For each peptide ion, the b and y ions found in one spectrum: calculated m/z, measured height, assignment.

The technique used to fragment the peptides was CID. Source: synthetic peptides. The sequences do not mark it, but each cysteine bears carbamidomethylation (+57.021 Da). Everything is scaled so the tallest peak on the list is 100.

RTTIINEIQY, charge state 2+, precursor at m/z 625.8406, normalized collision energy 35
1. (182.0812,4%) y1
2. (293.1896,16%) b5++
3. (310.1397,26%) y2
4. (359.2037,2%) b3
5. (414.7323,21%) b7++
6. (423.2238,8%) y3
7. (471.2744,50%) b8++
8. (472.2878,13%) b4
9. (535.3036,100%) b9++
10. (552.2664,4%) y4
11. (585.3719,29%) b5
12. (666.3093,12%) y5
13. (699.4148,10%) b6
14. (779.3934,7%) y6
15. (828.4574,48%) b7
16. (941.5414,73%) b8
17. (1069.6000,21%) b9

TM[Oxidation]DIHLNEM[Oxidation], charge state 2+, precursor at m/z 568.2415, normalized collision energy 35
1. (166.0532,26%) y1
2. (249.0903,21%) b2
3. (295.0958,18%) y2
4. (330.1445,3%) y5++
5. (364.1173,26%) b3
6. (409.1388,26%) y3
7. (421.1973,18%) b7++
8. (444.2000,3%) y7++
9. (477.2014,26%) b4
10. (485.7186,53%) b8++
11. (517.7177,18%) y8++
12. (522.2228,29%) y4
13. (614.2603,24%) b5
14. (659.2817,32%) y5
15. (727.3444,39%) b6
16. (772.3658,13%) y6
17. (841.3873,68%) b7
18. (887.3928,74%) y7
19. (970.4299,100%) b8

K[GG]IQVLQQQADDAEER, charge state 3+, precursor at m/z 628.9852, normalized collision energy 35
1. (242.6475,4%) b3++
2. (304.1616,12%) y2
3. (348.7238,6%) b5++
4. (356.2292,18%) b2
5. (367.6512,4%) y6++
6. (403.1698,5%) y7++
7. (412.7531,15%) b6++
8. (433.2041,14%) y3
9. (467.1991,16%) y8++
10. (476.7823,30%) b7++
11. (484.2878,33%) b3
12. (504.2412,18%) y4
13. (531.2283,41%) y9++
14. (540.8116,59%) b8++
15. (576.3302,76%) b9++
16. (583.3562,43%) b4
17. (595.2576,33%) y10++
18. (619.2682,26%) y5
19. (633.8437,3%) b10++
20. (651.7997,44%) y11++
21. (691.3572,14%) b11++
22. (696.4403,53%) b5
23. (701.3339,23%) y12++
24. (726.8757,7%) b12++
25. (734.2952,84%) y6
26. (765.3632,31%) y13++
27. (791.3970,6%) b13++
28. (805.3323,100%) y7
29. (821.9052,2%) y14++
30. (824.4988,43%) b6
31. (855.9183,5%) b14++
32. (933.3908,31%) y8
33. (952.5574,12%) b7
34. (1061.4495,15%) y9
35. (1080.6160,2%) b8
36. (1189.5079,1%) y10

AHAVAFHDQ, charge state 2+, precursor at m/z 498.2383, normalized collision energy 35
1. (147.0764,4%) y1
2. (209.1033,55%) b2
3. (225.6266,1%) b5++
4. (262.1034,16%) y2
5. (280.1404,31%) b3
6. (358.6718,1%) y6++
7. (367.6903,6%) b7++
8. (379.2088,12%) b4
9. (399.1623,12%) y3
10. (425.2037,35%) b8++
11. (450.2459,23%) b5
12. (462.7198,27%) y8++
13. (546.2307,17%) y4
14. (597.3143,9%) b6
15. (617.2678,30%) y5
16. (716.3362,44%) y6
17. (734.3733,12%) b7
18. (787.3734,100%) y7
19. (849.4002,14%) b8

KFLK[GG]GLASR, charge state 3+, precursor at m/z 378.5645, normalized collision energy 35
1. (167.0977,2%) y3++
2. (175.1190,2%) y1
3. (223.6397,5%) y4++
4. (252.1505,2%) y5++
5. (262.1510,21%) y2
6. (276.1707,7%) b2
7. (316.2000,42%) b4++
8. (333.1881,100%) y3
9. (344.7107,11%) b5++
10. (373.2194,16%) y6++
11. (389.2547,34%) b3
12. (401.2527,38%) b6++
13. (429.7614,3%) y7++
14. (436.7713,19%) b7++
15. (446.2722,21%) y4
16. (480.2873,2%) b8++
17. (503.2936,53%) y5
18. (631.3926,9%) b4
19. (688.4141,4%) b5